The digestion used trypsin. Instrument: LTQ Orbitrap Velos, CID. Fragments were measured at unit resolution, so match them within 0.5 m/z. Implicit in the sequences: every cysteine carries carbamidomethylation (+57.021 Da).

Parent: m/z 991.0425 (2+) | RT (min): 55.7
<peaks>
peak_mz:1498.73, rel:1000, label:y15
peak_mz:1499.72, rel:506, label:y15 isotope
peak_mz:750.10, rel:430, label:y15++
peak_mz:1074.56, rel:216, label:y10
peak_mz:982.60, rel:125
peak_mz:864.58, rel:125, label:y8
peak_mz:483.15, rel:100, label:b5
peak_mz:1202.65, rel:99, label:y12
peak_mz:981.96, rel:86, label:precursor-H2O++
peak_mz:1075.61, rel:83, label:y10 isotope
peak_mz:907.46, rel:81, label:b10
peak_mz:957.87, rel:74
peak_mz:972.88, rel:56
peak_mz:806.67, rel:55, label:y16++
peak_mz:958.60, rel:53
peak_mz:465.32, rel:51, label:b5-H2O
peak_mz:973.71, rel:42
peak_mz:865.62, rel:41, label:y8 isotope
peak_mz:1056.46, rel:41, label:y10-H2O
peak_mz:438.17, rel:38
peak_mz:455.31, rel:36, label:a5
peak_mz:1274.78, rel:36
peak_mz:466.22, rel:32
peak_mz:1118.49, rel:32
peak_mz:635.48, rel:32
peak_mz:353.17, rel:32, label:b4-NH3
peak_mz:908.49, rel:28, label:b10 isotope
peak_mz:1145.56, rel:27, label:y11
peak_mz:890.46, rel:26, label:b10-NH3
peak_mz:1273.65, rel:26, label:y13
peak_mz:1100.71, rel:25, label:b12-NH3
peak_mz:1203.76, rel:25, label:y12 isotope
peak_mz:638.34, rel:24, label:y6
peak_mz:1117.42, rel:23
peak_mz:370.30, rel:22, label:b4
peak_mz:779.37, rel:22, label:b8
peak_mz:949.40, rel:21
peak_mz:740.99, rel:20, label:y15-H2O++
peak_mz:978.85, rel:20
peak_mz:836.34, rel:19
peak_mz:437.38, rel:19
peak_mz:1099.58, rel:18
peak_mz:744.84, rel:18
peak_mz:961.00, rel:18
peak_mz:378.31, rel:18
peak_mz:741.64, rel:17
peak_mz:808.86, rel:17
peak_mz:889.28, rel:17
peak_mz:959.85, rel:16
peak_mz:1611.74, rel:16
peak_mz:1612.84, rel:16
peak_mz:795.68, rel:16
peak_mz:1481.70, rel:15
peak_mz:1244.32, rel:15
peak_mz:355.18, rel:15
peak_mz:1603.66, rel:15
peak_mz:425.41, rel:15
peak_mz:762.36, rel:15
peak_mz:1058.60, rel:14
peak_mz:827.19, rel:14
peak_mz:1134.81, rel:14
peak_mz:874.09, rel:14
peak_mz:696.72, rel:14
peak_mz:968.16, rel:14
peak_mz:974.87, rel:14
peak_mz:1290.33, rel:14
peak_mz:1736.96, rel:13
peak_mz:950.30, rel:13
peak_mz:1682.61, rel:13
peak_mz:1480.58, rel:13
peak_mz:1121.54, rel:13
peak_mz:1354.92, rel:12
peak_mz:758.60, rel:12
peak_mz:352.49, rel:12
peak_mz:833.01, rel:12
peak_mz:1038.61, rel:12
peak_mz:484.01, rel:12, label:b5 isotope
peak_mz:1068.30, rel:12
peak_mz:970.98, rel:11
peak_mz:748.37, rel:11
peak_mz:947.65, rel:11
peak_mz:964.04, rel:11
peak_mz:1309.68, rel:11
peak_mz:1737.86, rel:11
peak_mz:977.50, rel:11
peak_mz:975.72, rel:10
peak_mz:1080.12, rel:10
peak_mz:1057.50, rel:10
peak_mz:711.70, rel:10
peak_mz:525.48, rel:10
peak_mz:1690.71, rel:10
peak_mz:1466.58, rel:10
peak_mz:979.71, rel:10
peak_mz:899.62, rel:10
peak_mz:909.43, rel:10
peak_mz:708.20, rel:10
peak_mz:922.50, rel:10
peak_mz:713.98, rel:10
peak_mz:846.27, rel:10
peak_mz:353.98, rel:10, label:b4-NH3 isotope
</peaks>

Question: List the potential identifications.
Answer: QGLAIPQAGAPLPELFSGSK (very strong)

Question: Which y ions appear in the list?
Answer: y6, y8, y10, y11, y12, y13, y15 and y16.